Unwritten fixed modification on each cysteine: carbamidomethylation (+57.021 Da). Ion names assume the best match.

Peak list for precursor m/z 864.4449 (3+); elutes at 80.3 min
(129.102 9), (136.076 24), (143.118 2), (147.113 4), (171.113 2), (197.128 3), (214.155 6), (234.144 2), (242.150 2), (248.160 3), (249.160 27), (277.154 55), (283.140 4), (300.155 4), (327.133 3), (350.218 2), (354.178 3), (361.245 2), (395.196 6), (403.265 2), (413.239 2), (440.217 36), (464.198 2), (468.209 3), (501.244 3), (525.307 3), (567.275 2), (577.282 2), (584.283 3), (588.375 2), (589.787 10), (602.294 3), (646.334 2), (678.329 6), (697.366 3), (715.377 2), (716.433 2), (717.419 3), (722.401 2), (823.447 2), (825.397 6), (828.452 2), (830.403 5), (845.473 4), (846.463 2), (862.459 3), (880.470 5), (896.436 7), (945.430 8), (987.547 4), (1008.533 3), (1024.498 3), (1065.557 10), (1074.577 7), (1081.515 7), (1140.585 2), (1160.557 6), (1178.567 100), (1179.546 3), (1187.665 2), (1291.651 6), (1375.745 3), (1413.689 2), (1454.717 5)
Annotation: 147.11 = y1, 248.16 = y2, 361.25 = y3, 588.38 = y5, 717.42 = y6, 845.47 = y7, 1008.53 = y8, 1065.56 = y9, 350.22 = b3, 722.40 = b6, 823.45 = b7, 880.47 = b8, 1140.59 = b10, 1413.69 = b13, 129.10 = y1-18, 828.45 = y7-17, 862.46 = b8-18, 136.08 = imm. Y
Proposed peptides:
- IVHVCLTGPYTDGLGYQENLLTK [99%]
Modified residues: only the fixed ones | Matched intensity: 18% | Bonds covered: 14 of 22 | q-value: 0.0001 | Source protein: Glycosyltransferase (Ferpe_0109, H9U9S8) | Taxon: Fervidobacterium pennivorans | Neutral mass: 2590.313 Da | Order taken from the database: I1-H3, V4-L6, P9-Y10, T11-G13, N19-L20

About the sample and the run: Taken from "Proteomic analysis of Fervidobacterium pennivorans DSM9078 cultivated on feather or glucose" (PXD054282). Species: Fervidobacterium pennivorans DSM 9078. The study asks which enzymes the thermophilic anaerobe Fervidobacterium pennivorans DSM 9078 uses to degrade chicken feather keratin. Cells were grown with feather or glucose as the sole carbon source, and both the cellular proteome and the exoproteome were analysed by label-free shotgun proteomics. The sample: strain: DSM 9078; genome: CP003260. Digestion of the proteins employed trypsin. Mass spectrometer: Orbitrap Exploris 480.